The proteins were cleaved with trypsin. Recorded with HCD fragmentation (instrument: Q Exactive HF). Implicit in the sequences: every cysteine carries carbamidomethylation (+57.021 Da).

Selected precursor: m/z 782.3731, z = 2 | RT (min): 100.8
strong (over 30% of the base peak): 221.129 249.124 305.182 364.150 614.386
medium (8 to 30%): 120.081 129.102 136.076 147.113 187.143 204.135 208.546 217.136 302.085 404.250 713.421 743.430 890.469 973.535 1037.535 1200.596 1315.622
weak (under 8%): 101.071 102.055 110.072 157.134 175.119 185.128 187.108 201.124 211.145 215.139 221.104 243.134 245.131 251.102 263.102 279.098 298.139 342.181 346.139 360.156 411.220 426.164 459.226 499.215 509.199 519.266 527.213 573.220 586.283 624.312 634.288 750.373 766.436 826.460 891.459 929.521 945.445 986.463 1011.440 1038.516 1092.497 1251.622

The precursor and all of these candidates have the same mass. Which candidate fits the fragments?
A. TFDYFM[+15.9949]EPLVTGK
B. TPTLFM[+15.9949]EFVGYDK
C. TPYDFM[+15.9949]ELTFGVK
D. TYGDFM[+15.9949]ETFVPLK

Which one? A, TFDYFM[+15.9949]EPLVTGK. Series b and y, matched ions: 14 for A, 1 for B, 1 for C and 1 for D.

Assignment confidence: 99%
Interpreted peaks: 102.055 immonium E, 120.081 immonium F, 129.102 y1-18, 136.076 immonium Y, 147.113 y1, 187.108 y2-17, 201.124 int. VT, 204.135 y2, 211.145 int. PL, 221.129 a2, 249.124 b2, 251.102 int. DY-28, 263.102 int. FD, 279.098 int. DY, 305.182 y3, 346.139 b3-18, 364.150 b3, 404.250 y4, 426.164 int. FDY, 499.215 a4, 509.199 b4-18, 519.266 y9^2+, 527.213 b4, 614.386 y6, 743.430 y7, 750.373 precursor-64^2+, 890.469 y8, 973.535 y9-64, 1037.535 y9, 1200.596 y10, 1251.622 y11-64, 1315.622 y11